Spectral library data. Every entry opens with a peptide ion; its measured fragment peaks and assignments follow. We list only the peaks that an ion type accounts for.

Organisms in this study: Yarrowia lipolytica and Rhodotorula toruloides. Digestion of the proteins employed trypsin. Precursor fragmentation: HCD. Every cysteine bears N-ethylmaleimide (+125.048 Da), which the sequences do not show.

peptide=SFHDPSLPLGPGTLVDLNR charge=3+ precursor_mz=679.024
```
492.78 = 100 (y9++),
616.34 = 83 (y5),
984.55 = 82 (y9),
1051.52 = 75 (b10),
784.36 = 67 (b7),
626.36 = 64 (y12++),
994.49 = 64 (b9),
1041.56 = 59 (y10),
521.29 = 53 (y10++),
729.42 = 44 (y6),
517.27 = 37 (y4),
766.35 = 36 (b7-H2O),
887.49 = 36 (y8),
830.47 = 33 (y7),
487.19 = 26 (b4),
441.21 = 25 (b8++),
183.15 = 23 (internal LP-CO),
512.28 = 20 (y10-H2O++),
483.77 = 18 (y9-H2O++),
402.24 = 18 (y3),
1154.66 = 17 (y11),
671.28 = 16 (b6),
120.08 = 15 (Imm-F),
256.13 = 13 (internal PGT),
673.02 = 13 (precursor-H2O+++),
211.14 = 13 (internal LP),
966.50 = 12 (a9),
372.17 = 11 (b3),
268.16 = 11 (internal PLG),
175.12 = 10 (y1),
406.73 = 10 (y7-H2O++),
253.09 = 8 (internal HD),
313.15 = 8 (internal GPGT),
110.07 = 7 (Imm-H)
```
Posterior probability: 0.99

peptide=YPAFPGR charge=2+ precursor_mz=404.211
```
322.68 = 100 (y6++),
547.30 = 84 (y5),
136.08 = 70 (Imm-Y),
476.26 = 47 (y4),
644.35 = 39 (y6),
329.19 = 34 (y3),
233.13 = 14 (a2),
175.12 = 13 (y1),
120.08 = 10 (Imm-F),
312.17 = 10 (y3-NH3),
261.12 = 10 (b2),
316.17 = 7 (internal PAF),
332.16 = 5 (b3)
```
Posterior probability: 0.98

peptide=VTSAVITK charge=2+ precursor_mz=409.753
```
618.38 = 100 (y6),
719.43 = 77 (y7),
173.13 = 56 (a2),
248.16 = 31 (y2),
201.12 = 27 (b2),
361.24 = 26 (y3),
258.14 = 24 (internal SAV),
359.19 = 16 (b4),
531.35 = 14 (y5),
460.31 = 12 (y4),
147.11 = 9 (y1),
183.11 = 8 (b2-H2O),
371.23 = 7 (internal SAVI),
129.10 = 6 (y1-H2O),
701.42 = 6 (y7-H2O),
230.15 = 6 (y2-H2O),
260.12 = 6 (internal TSA),
242.11 = 5 (internal TSA-H2O),
331.20 = 5 (a4),
341.18 = 5 (b4-H2O),
600.37 = 5 (y6-H2O),
343.23 = 4 (y3-H2O),
270.14 = 4 (b3-H2O),
171.08 = 3 (internal TS-H2O),
215.14 = 3 (internal IT),
130.09 = 3 (y1-NH3),
159.08 = 3 (internal SA),
300.69 = 3 (y6-H2O++),
189.09 = 2 (internal TS),
360.22 = 2 (y7++),
400.75 = 2 (precursor-H2O++),
161.09 = 2 (internal TS-CO),
131.08 = 2 (internal SA-CO),
351.21 = 2 (y7-H2O++),
314.21 = 1 (internal VIT),
284.20 = 1 (internal AVI),
213.16 = 1 (internal VI)
```
Posterior probability: 0.99

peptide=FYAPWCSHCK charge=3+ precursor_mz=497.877
```
555.73 = 100 (y7++),
120.08 = 60 (Imm-F),
283.14 = 44 (a2),
591.25 = 39 (y8++),
136.07 = 31 (Imm-Y),
1013.39 = 28 (y6),
827.31 = 21 (y5),
1110.44 = 15 (y7),
311.14 = 13 (b2),
110.07 = 8 (Imm-H),
599.26 = 8 (y4),
284.14 = 7 (internal PW),
159.09 = 6 (Imm-W),
546.72 = 5 (y7-H2O++),
256.14 = 5 (internal PW-CO),
169.10 = 4 (internal AP),
141.10 = 3 (internal AP-CO),
129.10 = 3 (y1-H2O)
```
Posterior probability: 0.99

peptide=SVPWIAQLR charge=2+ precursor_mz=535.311
```
442.26 = 100 (y7++),
600.38 = 26 (y5),
883.51 = 23 (y7),
284.14 = 16 (internal PW),
786.46 = 14 (y6),
159.11 = 11 (a2),
487.30 = 11 (y4),
256.14 = 7 (internal PW-CO),
187.11 = 3 (b2),
397.22 = 3 (internal PWI),
159.09 = 3 (Imm-W),
175.12 = 2 (y1),
416.26 = 2 (y3),
185.13 = 1 (internal IA),
393.73 = 1 (y6++),
157.13 = 1 (internal IA-CO)
```
Posterior probability: 0.99

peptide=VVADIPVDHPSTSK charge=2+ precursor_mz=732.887
```
967.48 = 100 (y9),
385.21 = 25 (b4),
171.15 = 22 (a2),
199.14 = 22 (b2),
1266.63 = 19 (y12),
484.24 = 14 (y9++),
519.28 = 12 (y5),
1080.57 = 11 (y10),
399.22 = 11 (internal VADI),
1195.59 = 8 (y11),
656.33 = 8 (y6),
470.30 = 8 (a5),
633.82 = 6 (y12++),
498.29 = 6 (b5),
949.48 = 5 (y9-H2O),
286.14 = 4 (internal VAD),
449.21 = 4 (internal PVDH),
870.43 = 3 (y8),
638.32 = 3 (y6-H2O),
300.16 = 3 (internal ADI),
270.18 = 2 (b3),
130.08 = 2 (y1-NH3),
129.10 = 2 (y1-H2O),
110.07 = 2 (Imm-H)
```
Posterior probability: 0.99